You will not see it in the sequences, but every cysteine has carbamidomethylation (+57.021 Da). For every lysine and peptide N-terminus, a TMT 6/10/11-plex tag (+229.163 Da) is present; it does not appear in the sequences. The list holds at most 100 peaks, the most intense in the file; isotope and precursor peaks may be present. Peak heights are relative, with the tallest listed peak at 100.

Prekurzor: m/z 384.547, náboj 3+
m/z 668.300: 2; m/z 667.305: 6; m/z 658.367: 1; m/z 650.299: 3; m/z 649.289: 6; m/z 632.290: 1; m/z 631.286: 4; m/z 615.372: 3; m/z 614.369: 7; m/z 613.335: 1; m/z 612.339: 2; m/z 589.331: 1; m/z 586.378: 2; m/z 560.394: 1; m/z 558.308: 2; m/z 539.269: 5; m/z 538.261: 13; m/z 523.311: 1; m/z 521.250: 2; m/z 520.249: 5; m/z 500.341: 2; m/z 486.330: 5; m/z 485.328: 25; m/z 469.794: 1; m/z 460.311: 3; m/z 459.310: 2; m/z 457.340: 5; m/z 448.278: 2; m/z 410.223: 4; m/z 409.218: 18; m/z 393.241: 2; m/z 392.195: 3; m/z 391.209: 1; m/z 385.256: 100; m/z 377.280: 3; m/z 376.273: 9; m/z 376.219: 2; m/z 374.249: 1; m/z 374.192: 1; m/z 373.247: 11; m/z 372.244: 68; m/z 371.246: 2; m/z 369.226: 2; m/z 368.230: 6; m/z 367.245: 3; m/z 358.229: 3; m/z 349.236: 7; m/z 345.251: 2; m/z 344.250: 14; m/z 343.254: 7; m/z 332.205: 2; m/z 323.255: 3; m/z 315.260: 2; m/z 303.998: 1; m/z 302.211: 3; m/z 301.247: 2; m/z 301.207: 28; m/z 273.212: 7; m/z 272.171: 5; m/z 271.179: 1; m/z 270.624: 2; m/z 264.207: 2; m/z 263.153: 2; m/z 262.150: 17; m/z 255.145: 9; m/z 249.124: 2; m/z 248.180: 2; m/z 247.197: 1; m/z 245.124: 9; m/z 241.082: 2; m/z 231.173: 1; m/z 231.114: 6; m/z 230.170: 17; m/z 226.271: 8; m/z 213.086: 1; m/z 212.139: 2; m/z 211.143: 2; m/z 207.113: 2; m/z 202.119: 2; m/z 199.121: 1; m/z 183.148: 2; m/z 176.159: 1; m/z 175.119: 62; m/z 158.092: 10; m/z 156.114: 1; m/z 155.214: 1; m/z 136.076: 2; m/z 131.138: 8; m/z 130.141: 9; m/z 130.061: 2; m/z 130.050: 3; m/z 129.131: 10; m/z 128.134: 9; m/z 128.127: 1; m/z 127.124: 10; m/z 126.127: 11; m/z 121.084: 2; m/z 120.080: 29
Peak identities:
m/z 120.080: F immonium
m/z 121.084: F immonium 13C
m/z 126.127: reporter ion
m/z 127.124: reporter ion
m/z 128.127: reporter ion
m/z 128.134: reporter ion
m/z 129.131: reporter ion
m/z 130.141: reporter ion
m/z 131.138: reporter ion
m/z 158.092: y1-17
m/z 175.119: y1
m/z 230.170: cleaved tag
m/z 231.173: cleaved tag 13C
m/z 245.124: y2-17
m/z 262.150: y2
m/z 263.153: y2 13C
m/z 273.212: a1
m/z 301.207: b1
m/z 302.211: b1 13C
m/z 344.250: a2
m/z 345.251: a2 13C
m/z 372.244: b2
m/z 373.247: b2 13C
m/z 374.249: b2 13C2
m/z 391.209: y3-18
m/z 392.195: y3-17
m/z 409.218: y3
m/z 410.223: y3 13C
m/z 485.328: b3
m/z 486.330: b3 13C
m/z 520.249: y4-18
m/z 521.250: y4-18 13C
m/z 538.261: y4
m/z 539.269: y4 13C
m/z 586.378: a4
m/z 614.369: b4
m/z 615.372: b4 13C
m/z 649.289: y5-18
m/z 667.305: y5
Proposed sequence: AALEEFSR (99%)
PTMs: only the fixed ones | Theoretical neutral mass: 1150.6185 Da | Share of listed intensity explained: 64% | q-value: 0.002 | Protein's organism: Homo sapiens | Precursor neutral mass: 1150.619 Da | Stretches of unproven order: none

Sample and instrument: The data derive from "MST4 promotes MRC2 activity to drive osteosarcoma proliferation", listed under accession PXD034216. Source species: Homo sapiens. Recorded for this sample: strain: SaOS-2; material: osteosarcoma cells; tmt mix: MST4 overexpression and empty vector control, three replicates each. The sample was digested using trypsin. Instrument and fragmentation method: Orbitrap Fusion, HCD.